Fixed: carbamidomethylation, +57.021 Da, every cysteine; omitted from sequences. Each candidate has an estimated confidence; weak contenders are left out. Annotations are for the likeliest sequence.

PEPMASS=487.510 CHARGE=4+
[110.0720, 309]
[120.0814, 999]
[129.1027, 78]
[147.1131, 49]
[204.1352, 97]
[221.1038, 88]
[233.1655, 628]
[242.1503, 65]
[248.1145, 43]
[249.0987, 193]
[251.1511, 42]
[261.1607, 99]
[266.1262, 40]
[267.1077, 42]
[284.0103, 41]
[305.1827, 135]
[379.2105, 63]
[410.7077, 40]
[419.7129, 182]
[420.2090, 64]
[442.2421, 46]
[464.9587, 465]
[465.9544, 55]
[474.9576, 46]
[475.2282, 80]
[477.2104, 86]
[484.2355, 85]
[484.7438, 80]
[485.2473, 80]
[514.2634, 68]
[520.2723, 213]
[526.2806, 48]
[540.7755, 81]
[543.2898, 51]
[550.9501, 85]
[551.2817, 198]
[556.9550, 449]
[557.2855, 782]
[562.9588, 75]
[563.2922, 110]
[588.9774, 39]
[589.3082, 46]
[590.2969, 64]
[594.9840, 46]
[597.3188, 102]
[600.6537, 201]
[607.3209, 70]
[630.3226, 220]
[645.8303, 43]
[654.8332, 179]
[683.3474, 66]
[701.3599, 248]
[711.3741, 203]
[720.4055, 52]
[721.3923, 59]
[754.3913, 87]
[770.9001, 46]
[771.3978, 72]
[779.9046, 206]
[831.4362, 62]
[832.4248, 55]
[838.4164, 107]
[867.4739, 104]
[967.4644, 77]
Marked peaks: 147.1131 [y1 +K]; 204.1352 [y2 +G]; 305.1827 [y3 +T]; 442.2421 [y4 +H]; 543.2898 [y5 +T]; 630.3226 [y6 +S]; 701.3599 [y7 +A]; 838.4164 [y8 +H]; 419.7129 [y8^2+]; 967.4644 [y9 +E]; 484.2355 [y9^2+]; 540.7755 [y10^2+ +I]; 597.3188 [y11^2+ +L]; 654.8332 [y12^2+ +D]; 711.3741 [y13^2+ +L]; 779.9046 [y14^2+ +H]; 520.2723 [y14^3+]; 562.9588 [y15^3+ +Q]; 600.6537 [y16^3+ +I]; 261.1607 [b2 +FI]; 526.2806 [b4 +QH]; 754.3913 [b6 +LD]; 867.4739 [b7 +L]; 129.1027 [y1-H2O]; 683.3474 [y7-H2O]; 410.7077 [y8-H2O^2+]; 475.2282 [y9-H2O^2+]; 645.8303 [y12-H2O^2+]; 770.9001 [y14-H2O^2+]; 771.3978 [y14-NH3^2+]; 233.1655 [a2]; 242.1503 [internal IQ]; 249.0987 [internal EH-H2O]; 251.1511 [internal HL]; 266.1262 [internal QH]; 267.1077 [internal EH]; 379.2105 [internal IQH]; 110.0720 [imm(H)]; 120.0814 [imm(F)]; 563.2922 [y15^3+ isotope]
Proposed sequence: FIQHLDLIEHASTHTGK
Match confidence: very strong, 99%
Modifications: none | Calculated mass: 1946.0010 Da | Matched intensity: 65% | Cleavages seen: 16 of 16 | Protein match: Zinc finger and SCAN domain-containing protein 26 (ZSCAN26, Q16670) | Position in protein: 240-256

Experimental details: Species sampled: Homo sapiens. Proteins were proteolysed with trypsin. The fragments were produced by HCD.